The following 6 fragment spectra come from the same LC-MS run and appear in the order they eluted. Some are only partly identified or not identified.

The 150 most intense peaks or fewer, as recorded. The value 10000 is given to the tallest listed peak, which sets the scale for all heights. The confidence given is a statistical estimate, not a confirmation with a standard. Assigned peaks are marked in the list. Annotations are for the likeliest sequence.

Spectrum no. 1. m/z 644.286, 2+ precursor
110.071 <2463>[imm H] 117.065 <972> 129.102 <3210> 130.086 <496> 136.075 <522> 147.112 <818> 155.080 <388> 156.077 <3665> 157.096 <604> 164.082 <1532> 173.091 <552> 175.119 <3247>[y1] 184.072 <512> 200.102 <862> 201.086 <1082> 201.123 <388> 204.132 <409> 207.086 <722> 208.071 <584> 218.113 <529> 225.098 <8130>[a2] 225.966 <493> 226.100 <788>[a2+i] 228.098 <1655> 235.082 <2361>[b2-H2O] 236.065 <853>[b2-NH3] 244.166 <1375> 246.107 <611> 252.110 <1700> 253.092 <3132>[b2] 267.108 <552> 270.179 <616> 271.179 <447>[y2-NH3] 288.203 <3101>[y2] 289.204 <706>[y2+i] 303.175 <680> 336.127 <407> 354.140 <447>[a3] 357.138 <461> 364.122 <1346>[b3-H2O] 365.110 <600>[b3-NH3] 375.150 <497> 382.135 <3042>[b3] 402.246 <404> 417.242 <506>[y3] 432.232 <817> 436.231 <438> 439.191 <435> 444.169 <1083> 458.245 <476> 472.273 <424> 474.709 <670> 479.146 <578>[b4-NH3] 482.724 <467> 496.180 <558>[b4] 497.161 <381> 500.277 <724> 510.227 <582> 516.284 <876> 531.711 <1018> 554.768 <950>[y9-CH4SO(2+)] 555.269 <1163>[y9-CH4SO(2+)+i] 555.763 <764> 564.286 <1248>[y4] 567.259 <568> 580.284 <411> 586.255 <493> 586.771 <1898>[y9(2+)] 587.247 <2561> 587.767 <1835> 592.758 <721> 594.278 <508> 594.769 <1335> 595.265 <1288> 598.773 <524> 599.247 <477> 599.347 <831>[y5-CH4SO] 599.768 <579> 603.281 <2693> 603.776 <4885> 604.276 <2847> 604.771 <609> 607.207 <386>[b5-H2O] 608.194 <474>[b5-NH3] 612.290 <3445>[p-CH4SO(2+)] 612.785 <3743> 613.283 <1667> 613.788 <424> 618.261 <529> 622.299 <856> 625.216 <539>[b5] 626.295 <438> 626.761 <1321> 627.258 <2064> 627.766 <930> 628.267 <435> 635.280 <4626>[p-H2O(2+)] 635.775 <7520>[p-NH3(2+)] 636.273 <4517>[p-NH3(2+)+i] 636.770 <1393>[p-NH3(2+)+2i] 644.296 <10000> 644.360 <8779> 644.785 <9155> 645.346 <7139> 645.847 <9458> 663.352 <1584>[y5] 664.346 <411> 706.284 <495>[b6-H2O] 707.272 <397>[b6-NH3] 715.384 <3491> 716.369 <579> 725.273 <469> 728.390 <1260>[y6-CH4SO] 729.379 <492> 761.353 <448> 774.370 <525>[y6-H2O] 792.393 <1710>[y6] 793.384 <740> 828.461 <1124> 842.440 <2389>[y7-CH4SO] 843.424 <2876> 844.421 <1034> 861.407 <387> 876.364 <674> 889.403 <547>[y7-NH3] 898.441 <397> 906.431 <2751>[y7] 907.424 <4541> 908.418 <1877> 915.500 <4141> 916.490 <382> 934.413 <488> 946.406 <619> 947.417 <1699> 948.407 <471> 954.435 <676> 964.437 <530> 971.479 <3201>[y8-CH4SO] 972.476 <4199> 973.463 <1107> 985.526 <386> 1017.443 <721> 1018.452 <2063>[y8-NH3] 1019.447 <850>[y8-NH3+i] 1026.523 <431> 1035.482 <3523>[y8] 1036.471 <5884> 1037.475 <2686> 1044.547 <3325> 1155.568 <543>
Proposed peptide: N[Deamidated]HENEVM[Oxidation]ELR
Assignment confidence: 99%
Other candidates: -

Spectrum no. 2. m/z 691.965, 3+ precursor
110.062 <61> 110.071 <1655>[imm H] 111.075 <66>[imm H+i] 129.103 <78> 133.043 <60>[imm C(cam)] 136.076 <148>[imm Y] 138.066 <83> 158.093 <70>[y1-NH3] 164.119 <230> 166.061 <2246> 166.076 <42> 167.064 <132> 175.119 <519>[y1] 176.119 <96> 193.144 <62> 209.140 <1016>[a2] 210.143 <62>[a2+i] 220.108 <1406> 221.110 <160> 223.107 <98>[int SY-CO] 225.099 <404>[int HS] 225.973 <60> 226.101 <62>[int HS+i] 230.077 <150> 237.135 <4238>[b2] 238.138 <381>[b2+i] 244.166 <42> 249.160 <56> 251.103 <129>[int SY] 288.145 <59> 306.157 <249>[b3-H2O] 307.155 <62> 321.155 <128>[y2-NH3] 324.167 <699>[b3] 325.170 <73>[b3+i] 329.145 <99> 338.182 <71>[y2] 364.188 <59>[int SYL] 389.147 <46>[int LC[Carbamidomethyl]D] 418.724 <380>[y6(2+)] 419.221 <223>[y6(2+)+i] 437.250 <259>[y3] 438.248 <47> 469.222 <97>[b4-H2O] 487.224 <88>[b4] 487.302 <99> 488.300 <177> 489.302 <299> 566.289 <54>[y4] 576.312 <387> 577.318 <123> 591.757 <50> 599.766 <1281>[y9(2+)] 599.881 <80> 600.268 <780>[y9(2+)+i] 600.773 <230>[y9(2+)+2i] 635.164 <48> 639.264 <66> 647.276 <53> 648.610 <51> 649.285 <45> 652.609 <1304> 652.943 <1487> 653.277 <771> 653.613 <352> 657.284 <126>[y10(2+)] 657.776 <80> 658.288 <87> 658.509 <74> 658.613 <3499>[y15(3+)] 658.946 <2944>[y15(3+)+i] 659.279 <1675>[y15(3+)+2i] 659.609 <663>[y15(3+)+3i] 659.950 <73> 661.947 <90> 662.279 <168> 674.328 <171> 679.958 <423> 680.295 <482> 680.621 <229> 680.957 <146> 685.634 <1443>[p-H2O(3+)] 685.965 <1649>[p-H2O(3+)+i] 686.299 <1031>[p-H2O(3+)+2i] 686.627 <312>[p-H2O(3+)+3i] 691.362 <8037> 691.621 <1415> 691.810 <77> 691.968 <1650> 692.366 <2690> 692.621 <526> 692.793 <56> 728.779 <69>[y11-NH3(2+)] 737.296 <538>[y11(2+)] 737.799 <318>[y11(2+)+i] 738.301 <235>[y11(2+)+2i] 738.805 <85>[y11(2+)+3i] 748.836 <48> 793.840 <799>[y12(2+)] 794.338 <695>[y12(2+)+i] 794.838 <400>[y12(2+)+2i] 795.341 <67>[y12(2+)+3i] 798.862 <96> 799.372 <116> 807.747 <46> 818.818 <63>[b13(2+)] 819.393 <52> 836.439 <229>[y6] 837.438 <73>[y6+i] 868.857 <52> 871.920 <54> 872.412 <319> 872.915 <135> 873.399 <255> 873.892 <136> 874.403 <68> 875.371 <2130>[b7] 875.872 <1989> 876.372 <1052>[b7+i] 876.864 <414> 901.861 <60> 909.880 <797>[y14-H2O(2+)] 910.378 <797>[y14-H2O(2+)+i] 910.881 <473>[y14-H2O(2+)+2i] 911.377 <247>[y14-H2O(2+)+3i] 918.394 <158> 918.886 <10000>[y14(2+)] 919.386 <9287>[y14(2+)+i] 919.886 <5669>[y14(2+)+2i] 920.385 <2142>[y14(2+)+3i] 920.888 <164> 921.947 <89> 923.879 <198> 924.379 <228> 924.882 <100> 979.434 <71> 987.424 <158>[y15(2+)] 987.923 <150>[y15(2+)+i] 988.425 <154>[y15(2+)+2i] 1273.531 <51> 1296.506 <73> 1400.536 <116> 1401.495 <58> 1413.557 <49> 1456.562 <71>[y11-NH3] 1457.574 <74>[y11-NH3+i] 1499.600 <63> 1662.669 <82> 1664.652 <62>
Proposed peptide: VHSYLC[Carbamidomethyl]DC[Carbamidomethyl]SDRNEVYR picked at isotope +1
Assignment confidence: 90%
Other candidates: -

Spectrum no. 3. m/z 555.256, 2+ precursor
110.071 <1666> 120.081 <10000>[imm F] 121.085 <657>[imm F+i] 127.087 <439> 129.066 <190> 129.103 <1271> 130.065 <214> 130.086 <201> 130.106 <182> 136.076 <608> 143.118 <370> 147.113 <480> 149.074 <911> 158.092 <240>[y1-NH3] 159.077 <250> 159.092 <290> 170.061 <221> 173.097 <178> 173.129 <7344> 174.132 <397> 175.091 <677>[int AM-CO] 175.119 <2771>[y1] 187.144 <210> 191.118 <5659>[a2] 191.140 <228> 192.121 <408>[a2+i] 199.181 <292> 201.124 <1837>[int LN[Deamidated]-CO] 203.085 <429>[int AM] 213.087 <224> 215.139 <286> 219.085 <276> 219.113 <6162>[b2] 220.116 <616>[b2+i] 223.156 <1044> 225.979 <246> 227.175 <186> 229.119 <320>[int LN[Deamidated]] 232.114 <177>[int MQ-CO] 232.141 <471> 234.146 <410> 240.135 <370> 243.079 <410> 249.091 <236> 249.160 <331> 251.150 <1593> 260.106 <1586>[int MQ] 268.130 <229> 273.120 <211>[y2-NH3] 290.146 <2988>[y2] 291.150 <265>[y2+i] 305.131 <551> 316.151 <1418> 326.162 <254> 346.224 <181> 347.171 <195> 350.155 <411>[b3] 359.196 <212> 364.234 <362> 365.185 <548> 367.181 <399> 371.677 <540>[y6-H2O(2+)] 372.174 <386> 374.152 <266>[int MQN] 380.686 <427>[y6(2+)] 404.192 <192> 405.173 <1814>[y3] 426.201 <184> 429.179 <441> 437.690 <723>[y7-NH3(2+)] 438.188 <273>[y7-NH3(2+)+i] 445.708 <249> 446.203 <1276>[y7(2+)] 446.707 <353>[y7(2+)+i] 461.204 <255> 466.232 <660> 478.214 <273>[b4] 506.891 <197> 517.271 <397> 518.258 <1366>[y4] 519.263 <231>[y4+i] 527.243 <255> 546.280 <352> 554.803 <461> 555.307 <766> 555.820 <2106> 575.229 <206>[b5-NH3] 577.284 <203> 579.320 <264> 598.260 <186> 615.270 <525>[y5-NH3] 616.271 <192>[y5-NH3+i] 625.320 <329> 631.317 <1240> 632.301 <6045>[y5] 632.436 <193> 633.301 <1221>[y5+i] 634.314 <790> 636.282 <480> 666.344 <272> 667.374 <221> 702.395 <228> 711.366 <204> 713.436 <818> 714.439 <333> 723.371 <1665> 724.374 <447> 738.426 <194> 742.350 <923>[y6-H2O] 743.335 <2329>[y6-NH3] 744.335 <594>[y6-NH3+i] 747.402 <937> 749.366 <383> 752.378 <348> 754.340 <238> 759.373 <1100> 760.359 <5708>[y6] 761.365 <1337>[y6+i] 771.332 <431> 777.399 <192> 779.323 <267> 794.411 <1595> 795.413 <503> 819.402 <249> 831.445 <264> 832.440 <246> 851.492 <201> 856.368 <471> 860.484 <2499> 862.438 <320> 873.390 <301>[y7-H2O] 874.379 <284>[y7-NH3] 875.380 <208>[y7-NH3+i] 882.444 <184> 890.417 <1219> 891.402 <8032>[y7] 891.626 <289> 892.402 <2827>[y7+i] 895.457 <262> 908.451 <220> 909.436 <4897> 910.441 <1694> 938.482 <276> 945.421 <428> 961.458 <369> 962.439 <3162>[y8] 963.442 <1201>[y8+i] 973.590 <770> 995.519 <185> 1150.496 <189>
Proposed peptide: FAMQNLN[Deamidated]DR
Assignment confidence: 99%
Other candidates: -

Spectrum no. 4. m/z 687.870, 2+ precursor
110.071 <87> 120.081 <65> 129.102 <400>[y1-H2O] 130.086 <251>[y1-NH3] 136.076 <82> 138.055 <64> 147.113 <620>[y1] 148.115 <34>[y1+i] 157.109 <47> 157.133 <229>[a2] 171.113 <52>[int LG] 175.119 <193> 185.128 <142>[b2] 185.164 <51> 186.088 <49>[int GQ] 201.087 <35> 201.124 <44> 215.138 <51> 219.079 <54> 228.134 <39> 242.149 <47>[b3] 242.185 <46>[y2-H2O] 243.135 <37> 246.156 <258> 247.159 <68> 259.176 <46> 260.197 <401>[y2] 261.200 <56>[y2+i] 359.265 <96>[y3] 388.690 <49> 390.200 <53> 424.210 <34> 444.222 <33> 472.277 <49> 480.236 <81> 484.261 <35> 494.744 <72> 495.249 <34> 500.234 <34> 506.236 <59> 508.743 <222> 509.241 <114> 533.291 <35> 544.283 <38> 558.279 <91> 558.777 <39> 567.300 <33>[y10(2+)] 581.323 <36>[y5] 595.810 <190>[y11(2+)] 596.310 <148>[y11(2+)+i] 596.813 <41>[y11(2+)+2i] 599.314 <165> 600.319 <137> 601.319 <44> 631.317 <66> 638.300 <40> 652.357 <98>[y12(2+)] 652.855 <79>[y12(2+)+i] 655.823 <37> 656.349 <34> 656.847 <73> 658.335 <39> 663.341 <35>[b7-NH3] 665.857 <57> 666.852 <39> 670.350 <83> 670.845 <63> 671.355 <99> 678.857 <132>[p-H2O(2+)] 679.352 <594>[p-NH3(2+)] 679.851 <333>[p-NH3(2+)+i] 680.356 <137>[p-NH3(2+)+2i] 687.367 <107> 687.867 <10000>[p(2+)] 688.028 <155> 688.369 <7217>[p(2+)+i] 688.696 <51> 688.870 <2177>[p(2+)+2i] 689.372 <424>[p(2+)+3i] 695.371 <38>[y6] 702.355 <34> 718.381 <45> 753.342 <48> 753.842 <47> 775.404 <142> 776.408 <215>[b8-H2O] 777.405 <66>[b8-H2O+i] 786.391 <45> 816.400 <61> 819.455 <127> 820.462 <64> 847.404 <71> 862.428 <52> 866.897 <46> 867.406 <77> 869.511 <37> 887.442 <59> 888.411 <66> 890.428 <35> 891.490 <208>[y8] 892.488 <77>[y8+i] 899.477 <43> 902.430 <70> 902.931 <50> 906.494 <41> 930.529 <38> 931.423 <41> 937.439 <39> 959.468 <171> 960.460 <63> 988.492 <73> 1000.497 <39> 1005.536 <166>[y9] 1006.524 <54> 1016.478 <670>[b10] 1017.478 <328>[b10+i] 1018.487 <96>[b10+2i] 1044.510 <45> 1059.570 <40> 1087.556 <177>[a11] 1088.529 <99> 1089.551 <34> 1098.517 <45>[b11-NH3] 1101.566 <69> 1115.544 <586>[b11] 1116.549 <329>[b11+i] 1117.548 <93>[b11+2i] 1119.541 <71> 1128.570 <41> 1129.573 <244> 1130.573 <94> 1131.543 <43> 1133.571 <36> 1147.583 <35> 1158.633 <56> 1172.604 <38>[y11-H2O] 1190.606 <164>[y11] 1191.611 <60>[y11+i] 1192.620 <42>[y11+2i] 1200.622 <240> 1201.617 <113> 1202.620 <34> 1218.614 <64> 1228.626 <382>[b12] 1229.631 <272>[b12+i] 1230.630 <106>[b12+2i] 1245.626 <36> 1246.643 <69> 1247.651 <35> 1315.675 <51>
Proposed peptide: ALGQNPVNAEVLK with a sodium ion in place of a proton (+21.982 Da); the site is not settled
Assignment confidence: 90%
Other candidates: -

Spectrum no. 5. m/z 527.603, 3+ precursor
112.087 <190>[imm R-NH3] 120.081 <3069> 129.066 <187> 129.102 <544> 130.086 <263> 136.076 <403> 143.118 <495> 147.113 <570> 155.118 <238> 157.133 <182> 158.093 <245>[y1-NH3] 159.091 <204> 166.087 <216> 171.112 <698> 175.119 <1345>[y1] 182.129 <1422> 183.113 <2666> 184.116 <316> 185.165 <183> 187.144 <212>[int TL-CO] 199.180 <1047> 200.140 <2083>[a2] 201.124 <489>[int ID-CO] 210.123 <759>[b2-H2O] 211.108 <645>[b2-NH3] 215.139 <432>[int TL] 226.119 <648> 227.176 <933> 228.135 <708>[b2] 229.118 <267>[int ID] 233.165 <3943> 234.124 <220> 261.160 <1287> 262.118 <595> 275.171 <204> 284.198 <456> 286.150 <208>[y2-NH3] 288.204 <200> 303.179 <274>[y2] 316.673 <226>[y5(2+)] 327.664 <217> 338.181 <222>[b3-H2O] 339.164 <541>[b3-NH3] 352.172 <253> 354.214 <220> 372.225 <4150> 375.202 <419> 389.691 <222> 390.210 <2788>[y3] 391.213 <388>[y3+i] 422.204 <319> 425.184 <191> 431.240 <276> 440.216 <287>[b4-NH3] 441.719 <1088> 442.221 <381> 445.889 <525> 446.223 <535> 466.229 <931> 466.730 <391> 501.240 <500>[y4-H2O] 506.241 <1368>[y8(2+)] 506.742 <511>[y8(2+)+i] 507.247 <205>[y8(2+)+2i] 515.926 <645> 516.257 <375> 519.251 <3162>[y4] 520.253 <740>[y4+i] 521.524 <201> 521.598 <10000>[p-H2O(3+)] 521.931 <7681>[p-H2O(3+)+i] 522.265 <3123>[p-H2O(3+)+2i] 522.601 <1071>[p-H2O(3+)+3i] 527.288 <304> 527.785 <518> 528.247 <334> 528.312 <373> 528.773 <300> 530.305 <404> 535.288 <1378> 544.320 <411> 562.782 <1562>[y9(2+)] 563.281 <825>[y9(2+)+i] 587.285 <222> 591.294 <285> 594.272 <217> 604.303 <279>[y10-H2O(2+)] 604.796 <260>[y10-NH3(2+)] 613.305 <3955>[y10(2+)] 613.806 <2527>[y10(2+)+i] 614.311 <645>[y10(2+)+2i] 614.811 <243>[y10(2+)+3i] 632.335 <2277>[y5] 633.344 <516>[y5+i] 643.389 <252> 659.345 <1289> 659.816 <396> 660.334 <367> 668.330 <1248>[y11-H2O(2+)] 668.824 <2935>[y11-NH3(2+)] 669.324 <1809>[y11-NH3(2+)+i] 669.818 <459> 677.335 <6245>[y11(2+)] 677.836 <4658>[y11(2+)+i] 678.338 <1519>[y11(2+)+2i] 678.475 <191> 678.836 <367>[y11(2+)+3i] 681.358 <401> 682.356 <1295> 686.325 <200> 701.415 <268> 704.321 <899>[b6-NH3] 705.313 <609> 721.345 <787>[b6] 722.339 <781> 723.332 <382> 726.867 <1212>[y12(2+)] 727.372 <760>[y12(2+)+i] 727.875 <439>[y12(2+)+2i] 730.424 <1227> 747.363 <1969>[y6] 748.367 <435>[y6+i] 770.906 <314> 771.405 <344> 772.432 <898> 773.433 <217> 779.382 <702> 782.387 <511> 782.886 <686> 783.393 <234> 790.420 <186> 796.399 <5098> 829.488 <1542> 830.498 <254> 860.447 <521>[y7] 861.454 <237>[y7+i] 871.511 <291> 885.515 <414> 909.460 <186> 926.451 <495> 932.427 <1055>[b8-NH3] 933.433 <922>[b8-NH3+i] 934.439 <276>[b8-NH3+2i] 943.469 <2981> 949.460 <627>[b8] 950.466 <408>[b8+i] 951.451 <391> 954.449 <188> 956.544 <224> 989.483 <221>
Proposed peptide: QVQTLEIDLESQR with a sodium ion in place of a proton (+21.982 Da) (unlocalised)
Assignment confidence: 90%
Other candidates: -

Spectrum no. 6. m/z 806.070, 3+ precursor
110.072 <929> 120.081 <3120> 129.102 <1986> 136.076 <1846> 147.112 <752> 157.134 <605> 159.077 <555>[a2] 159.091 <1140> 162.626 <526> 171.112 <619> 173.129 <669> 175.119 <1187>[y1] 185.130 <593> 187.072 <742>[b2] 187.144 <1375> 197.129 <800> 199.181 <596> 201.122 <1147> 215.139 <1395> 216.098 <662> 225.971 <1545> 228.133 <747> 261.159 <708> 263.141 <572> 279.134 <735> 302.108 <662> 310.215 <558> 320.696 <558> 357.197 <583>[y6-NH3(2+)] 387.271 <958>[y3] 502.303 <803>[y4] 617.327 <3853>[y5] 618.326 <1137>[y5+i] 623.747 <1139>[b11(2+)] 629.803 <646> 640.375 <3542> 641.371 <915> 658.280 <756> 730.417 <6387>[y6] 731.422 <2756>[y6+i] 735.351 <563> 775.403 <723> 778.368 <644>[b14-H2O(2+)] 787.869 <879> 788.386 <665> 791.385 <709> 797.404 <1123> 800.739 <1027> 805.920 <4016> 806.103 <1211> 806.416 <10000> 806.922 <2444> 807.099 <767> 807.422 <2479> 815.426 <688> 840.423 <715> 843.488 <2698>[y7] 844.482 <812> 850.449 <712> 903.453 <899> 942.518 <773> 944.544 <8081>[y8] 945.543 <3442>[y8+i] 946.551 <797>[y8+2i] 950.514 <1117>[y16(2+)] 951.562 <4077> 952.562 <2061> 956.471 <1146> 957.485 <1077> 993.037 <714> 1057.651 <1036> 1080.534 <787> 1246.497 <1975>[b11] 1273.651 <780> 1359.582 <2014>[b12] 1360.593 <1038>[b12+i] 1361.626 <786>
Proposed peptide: GEN[Deamidated]SQPMKEEDLITLIDDVLR
Assignment confidence: 75%
Other candidates: GENSQ[Deamidated]PMKEEDLITLIDDVLR (prob. 15%)

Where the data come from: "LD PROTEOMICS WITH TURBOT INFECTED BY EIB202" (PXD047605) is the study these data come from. Organism: Scophthalmus maximus. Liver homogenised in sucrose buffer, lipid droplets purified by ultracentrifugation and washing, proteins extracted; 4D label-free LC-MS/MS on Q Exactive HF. Conditions of this sample: material: liver lipid droplets; time: 48 hours post-injection; treatment: PBS injection (control). Cleavage enzyme: trypsin. Fragmentation: HCD; instrument: Q Exactive HF.